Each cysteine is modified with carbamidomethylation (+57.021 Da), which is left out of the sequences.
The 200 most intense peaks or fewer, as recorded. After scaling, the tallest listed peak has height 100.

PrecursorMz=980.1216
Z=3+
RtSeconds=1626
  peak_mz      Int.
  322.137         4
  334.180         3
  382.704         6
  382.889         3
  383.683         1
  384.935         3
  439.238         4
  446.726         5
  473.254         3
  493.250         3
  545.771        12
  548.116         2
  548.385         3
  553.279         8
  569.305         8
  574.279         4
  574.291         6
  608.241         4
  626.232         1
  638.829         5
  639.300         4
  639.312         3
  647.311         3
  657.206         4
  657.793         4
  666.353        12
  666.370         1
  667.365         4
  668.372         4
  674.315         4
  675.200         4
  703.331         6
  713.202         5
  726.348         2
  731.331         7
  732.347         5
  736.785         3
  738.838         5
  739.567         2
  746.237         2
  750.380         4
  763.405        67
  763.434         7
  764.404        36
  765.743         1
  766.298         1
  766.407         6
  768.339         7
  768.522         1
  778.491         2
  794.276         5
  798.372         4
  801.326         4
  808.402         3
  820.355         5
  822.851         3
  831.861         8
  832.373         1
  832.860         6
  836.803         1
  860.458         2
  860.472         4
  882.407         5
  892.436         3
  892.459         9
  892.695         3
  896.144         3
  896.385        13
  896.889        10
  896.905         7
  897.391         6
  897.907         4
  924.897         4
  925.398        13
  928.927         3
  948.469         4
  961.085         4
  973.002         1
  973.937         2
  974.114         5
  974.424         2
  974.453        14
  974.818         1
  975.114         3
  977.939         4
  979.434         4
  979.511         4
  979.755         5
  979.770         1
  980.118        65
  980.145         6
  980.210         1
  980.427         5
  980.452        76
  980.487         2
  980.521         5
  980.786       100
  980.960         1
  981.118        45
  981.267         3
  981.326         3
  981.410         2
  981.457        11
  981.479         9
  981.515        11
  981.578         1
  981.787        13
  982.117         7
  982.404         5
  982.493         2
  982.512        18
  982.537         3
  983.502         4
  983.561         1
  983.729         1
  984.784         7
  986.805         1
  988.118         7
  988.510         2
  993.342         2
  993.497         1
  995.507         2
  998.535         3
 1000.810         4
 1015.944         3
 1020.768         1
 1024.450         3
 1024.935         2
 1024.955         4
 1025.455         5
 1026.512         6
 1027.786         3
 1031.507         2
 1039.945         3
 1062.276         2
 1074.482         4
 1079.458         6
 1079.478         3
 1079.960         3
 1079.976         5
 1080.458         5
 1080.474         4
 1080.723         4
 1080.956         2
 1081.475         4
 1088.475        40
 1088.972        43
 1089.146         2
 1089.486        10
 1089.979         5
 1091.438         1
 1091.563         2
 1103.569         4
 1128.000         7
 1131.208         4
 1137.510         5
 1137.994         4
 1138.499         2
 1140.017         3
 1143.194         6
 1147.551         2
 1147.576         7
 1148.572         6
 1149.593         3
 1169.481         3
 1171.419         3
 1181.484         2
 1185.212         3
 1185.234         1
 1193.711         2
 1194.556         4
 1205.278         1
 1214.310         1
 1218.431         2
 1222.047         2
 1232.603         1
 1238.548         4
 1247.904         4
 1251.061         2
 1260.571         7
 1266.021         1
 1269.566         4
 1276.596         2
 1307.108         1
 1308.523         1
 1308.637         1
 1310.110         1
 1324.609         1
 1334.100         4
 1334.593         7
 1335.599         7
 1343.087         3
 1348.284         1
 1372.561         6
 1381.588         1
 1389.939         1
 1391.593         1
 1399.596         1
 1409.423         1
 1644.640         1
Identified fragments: [(439.24, "b5"), (446.73, "y8 2+"), (545.77, "y10 2+"), (553.28, "b7"), (569.31, "y5"), (574.29, "y11 2+"), (666.35, "y6"), (674.32, "b14 2+"), (703.33, "y13 2+"), (738.84, "b15 2+"), (763.41, "y7"), (764.40, "y7 isotope"), (822.85, "b17-H2O 2+"), (831.86, "b17 2+"), (860.47, "b10"), (892.46, "y8"), (896.39, "b18 2+"), (896.89, "b18 2+ isotope"), (897.39, "b18 2+ 2nd isotope"), (924.90, "b19 2+"), (974.11, "parent-H2O 3+"), (974.45, "parent-NH3 3+"), (980.12, "parent 3+"), (988.51, "b11"), (993.50, "y9"), (1039.95, "y19 2+"), (1079.48, "b22-H2O 2+"), (1079.98, "b22-NH3 2+"), (1080.47, "b22-NH3 2+ isotope"), (1088.48, "b22 2+"), (1088.97, "b22 2+ isotope"), (1103.57, "b12"), (1128.00, "b23-H2O 2+"), (1147.58, "y11"), (1148.57, "y11 isotope"), (1222.05, "y23 2+"), (1232.60, "b13"), (1260.57, "b26-H2O 2+"), (1269.57, "b26 2+"), (1276.60, "y12"), (1334.10, "b27 2+"), (1334.59, "y27-NH3 2+"), (1343.09, "y27 2+"), (1391.59, "y28 2+")]
Shortlist:
1. RPGGAGGPPIQDEDEGEEGPTEPPPAEPR: very high, 99%
Modifications: none | Theoretical neutral mass: 2937.3377 Da | Mass error: +1.8 ppm | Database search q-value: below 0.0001 | Protein: Protein phosphatase 1 regulatory subunit 12C (PPP1R12C, Q9BZL4) | Residues: 364-392 | Protein's organism: Homo sapiens | Measured neutral mass: 2937.343 Da | Residues the ladder does not order: G3-A5, P8-I10, P25-A26, P28-R29

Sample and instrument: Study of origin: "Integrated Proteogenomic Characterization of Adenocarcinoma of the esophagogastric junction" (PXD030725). The analysed material came from Homo sapiens. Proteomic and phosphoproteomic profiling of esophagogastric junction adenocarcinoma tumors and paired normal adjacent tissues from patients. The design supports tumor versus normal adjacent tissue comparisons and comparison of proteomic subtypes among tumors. The sample: material: esophagogastric junction tissue. Proteolysis was carried out with trypsin. Acquisition instrument: autoflex.